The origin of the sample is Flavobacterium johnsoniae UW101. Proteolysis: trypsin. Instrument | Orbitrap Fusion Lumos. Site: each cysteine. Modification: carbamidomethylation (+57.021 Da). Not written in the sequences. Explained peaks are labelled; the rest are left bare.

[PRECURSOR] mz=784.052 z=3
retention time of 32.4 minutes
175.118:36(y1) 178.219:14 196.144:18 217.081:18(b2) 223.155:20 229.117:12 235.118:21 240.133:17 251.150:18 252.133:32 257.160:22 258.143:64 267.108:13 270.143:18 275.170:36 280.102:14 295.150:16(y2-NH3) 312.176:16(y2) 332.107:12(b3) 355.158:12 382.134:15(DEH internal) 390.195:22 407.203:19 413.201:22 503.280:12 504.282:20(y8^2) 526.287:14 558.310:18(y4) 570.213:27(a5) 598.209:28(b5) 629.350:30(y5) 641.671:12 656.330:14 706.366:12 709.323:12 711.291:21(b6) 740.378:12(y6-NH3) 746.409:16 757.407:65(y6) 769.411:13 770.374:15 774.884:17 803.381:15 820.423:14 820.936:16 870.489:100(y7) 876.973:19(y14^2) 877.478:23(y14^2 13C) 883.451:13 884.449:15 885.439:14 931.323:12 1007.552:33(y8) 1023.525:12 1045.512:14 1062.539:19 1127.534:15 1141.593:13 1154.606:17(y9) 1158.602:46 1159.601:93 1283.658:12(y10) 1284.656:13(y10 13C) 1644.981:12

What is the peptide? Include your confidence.
TDDEHLLDKEFHLQAFVHR - 99%